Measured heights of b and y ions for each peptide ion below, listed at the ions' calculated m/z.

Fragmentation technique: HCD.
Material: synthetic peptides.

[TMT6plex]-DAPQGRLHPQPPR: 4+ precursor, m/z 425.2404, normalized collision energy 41
175.12 60 y1
185.12 2 y3^2+
272.17 23 y2
297.67 4 y5^2+
345.20 42 b1
353.21 3 y9^3+
369.22 100 y3
416.23 52 b2
427.74 63 b6^2+
428.24 24 y11^3+
484.28 9 b7^2+
497.28 16 y4
513.29 5 b3
529.30 3 y9^2+
552.81 26 b8^2+
593.33 2 y10^2+
594.34 17 y5
641.35 10 b4
641.86 2 y11^2+
698.37 8 b5
731.39 2 y6
854.47 1 b6
967.55 4 b7

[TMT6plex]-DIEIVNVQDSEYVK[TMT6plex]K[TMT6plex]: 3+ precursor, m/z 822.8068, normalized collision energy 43
345.20 65 b1
367.27 1 y2^2+
376.28 24 y1
416.80 2 y3^2+
458.28 23 b2
498.34 5 y4^2+
587.32 100 b3
606.37 6 y6^2+
700.41 47 b4
733.53 11 y2
799.48 21 b5
832.60 4 y3
913.52 16 b6
995.67 3 y4
1012.59 2 b7
1211.74 2 y6
1255.67 1 b9
1326.77 1 y7

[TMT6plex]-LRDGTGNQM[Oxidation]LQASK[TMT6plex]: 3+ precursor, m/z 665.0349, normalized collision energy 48
232.16 2 y2^2+
250.18 9 b2^2+
307.69 34 b3^2+
336.21 3 b4^2+
343.25 24 b1
376.28 78 y1
386.73 2 b5^2+
415.24 13 b6^2+
463.31 100 y2
472.26 61 b7^2+
499.36 9 b2
534.34 93 y3
536.29 79 b8^2+
609.81 6 b9^2+
614.38 17 b3
662.40 34 y4
775.49 12 y5
829.47 11 b6
943.52 36 b7
1071.57 11 b8

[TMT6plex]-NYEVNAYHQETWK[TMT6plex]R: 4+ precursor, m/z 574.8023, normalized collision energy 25
175.12 8 y1
344.21 3 b1
405.23 25 y7^3+
410.26 17 y4^2+
459.58 16 y8^3+
474.78 7 y5^2+
483.26 14 y9^3+
507.28 17 b2
521.27 37 y10^3+
538.81 34 y6^2+
554.30 31 y11^3+
607.34 100 y7^2+
610.80 8 b8^2+
636.32 80 b3
674.83 3 b9^2+
688.87 65 y8^2+
708.03 7 b13^3+
724.39 48 y9^2+
735.39 33 b4
739.35 12 b10^2+
781.41 77 y10^2+
789.87 2 b11^2+
830.94 10 y11^2+
849.43 19 b5
920.47 30 b6
1083.53 11 b7

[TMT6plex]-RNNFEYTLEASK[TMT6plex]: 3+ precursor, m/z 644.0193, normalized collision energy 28
193.64 1 b1^2+
232.16 6 y2^2+
250.66 3 b2^2+
267.68 1 y3^2+
307.68 6 b3^2+
332.20 1 y4^2+
376.28 29 y1
381.22 5 b4^2+
386.27 1 b1
388.74 3 y5^2+
445.74 56 b5^2+
463.31 74 y2
527.27 37 b6^2+
534.34 99 y3
577.79 89 b7^2+
614.36 1 b3
634.34 74 b8^2+
663.39 88 y4
698.86 100 b9^2+
734.38 35 b10^2+
776.47 23 y5
777.89 8 b11^2+
877.52 11 y6
890.47 6 b5
1040.58 6 y7
1053.53 5 b6
1154.58 5 b7

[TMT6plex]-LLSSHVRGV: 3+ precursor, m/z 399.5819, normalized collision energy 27
175.11 1 y2
284.17 66 y5^2+
327.69 21 y6^2+
331.21 24 y3
343.25 31 b1
371.20 7 y7^2+
384.23 24 b5^2+
427.75 6 y8^2+
430.28 100 y4
433.77 2 b6^2+
456.34 37 b2
511.82 1 b7^2+
540.33 1 b8^2+
543.37 37 b3
567.34 38 y5
630.40 48 b4
654.37 15 y6
741.40 9 y7
767.46 1 b5
854.48 3 y8

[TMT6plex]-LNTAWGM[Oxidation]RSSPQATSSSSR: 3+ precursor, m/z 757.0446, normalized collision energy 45
175.12 100 y1
262.15 14 y2
343.25 53 b1
349.18 15 y3
436.22 13 y4
457.30 50 b2
523.25 17 y5
558.34 65 b3
588.31 6 b8^2+
624.29 20 y6
625.81 10 y12^2+
629.38 95 b4
695.33 29 y7
815.46 22 b5
823.39 12 y8
872.48 29 b6
920.44 65 y9
1007.48 28 y10
1094.51 31 y11